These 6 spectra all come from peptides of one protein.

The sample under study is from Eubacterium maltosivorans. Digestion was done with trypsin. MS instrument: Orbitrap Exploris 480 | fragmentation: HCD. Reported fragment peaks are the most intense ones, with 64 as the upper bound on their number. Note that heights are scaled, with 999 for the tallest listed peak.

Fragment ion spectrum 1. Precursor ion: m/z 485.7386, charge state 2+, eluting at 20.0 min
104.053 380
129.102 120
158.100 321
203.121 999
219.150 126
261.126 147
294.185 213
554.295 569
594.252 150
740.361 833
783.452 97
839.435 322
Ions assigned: 104.053 immonium M | 129.102 y1-H2O | 203.121 a2 | 261.126 PY internal | 294.185 y2 | 554.295 y4 | 740.361 y6 | 839.435 y7
Plausible peptides:
1. MVGEPYFK, near certain, 99%

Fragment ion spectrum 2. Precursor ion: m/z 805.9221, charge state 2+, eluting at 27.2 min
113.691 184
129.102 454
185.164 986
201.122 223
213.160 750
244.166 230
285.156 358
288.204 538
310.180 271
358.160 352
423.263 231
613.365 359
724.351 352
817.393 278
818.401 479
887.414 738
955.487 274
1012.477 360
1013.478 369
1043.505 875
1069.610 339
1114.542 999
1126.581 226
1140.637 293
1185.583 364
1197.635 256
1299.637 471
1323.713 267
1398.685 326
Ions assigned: 129.102 y1-H2O | 185.164 a2 | 213.160 b2 | 285.156 VNA internal | 310.180 y2 | 423.263 y3 | 724.351 y6 | 887.414 y7 | 1043.505 y9 | 1114.542 y10 | 1185.583 y11 | 1299.637 y12 | 1398.685 y13
Plausible peptides:
1. IVVNAAGVYADDIYK, near certain, 99%

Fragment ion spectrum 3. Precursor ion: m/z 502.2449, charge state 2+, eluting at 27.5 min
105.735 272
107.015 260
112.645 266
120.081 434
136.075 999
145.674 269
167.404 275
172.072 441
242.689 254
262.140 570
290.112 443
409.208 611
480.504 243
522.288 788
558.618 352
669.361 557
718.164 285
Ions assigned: 120.081 immonium F | 136.075 immonium Y | 172.072 b2 | 262.140 y2 | 409.208 y3 | 522.288 y4 | 669.361 y5
Plausible peptides:
1. GNYFIFDK, very likely, 90%

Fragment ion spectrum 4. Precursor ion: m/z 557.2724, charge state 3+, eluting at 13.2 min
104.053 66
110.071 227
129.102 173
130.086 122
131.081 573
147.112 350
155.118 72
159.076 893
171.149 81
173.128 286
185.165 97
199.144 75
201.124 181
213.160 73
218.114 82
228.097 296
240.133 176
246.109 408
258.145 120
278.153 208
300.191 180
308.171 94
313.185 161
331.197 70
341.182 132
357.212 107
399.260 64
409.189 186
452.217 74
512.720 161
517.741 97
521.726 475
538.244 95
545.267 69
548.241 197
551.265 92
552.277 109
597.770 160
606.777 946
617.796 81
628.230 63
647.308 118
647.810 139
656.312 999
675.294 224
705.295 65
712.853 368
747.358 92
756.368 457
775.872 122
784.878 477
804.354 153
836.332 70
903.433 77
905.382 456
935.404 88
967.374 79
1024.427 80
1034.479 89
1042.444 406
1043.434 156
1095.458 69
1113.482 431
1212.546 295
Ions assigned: 104.053 immonium M | 110.071 immonium H | 129.102 y1-H2O | 130.086 y1-NH3 | 131.081 a2 | 147.112 y1 | 159.076 b2 | 171.149 VV-CO internal | 173.128 SL-CO internal | 185.165 LV-CO internal | 199.144 VV internal | 201.124 SL internal | 213.160 LV internal | 218.114 a3 | 228.097 b3-H2O | 240.133 GSL-H2O internal | 246.109 b3 | 258.145 GSL internal | 278.153 y2 | 300.191 SLV internal | 308.171 VAH internal | 341.182 b4-H2O | 357.212 GSLV internal | 399.260 SLVV internal | 409.189 y3 | 512.720 y8-H2O++ | 521.726 y8++ | 548.241 y9-H2O++ | 551.265 p-H2O+++ | 597.770 y10-H2O++ | 606.777 y10++ | 647.308 y11-H2O++ | 647.810 y11-H2O++ 13C | 656.312 y11++ | 675.294 y5 | 712.853 y12++ | 747.358 y13-H2O++ | 756.368 y13++ | 775.872 y14-H2O++ | 784.878 y14++ | 905.382 y7 | 1024.427 y8-H2O | 1042.444 y8 | 1113.482 y9 | 1212.546 y10
Plausible peptides:
1. TGSLVVAHTEHEMMK, near certain, 99%

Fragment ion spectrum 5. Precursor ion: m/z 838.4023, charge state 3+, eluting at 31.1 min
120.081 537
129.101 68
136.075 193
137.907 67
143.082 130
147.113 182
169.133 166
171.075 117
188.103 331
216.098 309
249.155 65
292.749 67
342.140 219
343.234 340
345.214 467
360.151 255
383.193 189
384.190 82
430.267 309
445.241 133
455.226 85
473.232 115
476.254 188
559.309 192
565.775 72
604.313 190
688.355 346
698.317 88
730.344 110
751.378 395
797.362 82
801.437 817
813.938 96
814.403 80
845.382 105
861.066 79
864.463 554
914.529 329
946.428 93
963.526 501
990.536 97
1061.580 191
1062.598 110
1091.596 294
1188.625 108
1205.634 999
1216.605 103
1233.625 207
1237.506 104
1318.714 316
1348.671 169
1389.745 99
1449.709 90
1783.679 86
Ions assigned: 120.081 immonium F | 129.101 y1-H2O | 136.075 immonium Y | 147.113 y1 | 188.103 a2 | 216.098 b2 | 343.234 y3 | 383.193 PVAD internal | 430.267 y4 | 559.309 y5 | 688.355 y6 | 801.437 y7 | 845.382 b8-NH3 | 914.529 y8 | 946.428 b9-NH3 | 1061.580 y9 | 1216.605 y11-NH3 | 1233.625 y11 | 1348.671 y12 | 1449.709 y13
Plausible peptides:
1. NTPVADTYTTTDGDFIIEESPVK, near certain, 99%

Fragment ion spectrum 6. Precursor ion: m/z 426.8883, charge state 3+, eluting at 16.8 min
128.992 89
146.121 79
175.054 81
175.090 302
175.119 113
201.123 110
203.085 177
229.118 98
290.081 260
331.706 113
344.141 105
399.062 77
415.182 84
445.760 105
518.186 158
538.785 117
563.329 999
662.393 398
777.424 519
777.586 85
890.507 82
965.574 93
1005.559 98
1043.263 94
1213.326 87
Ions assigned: 175.054 CA internal | 175.090 a2 | 175.119 y1 | 201.123 DL-CO internal | 203.085 b2 | 229.118 DL internal | 290.081 CAD internal | 331.706 y5++ | 415.182 ADLD internal | 445.760 y7++ | 538.785 y9++ | 563.329 y4 | 662.393 y5 | 777.424 y6 | 890.507 y7
Plausible peptides:
1. VCADLDVPYKR, near certain, 99%

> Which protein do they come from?
FAD/NAD(P)-binding oxidoreductase (CPZ25_007855, A0A4P9C7A4).

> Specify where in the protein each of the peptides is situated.
VCADLDVPYKR (74-84), TGSLVVAHTEHEMMK (85-99), IVVNAAGVYADDIYK (195-209), MVGEPYFK (210-217), GNYFIFDK (223-230), NTPVADTYTTTDGDFIIEESPVK (312-334).

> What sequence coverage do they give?
Sequence coverage: 80/495 residues, 16%.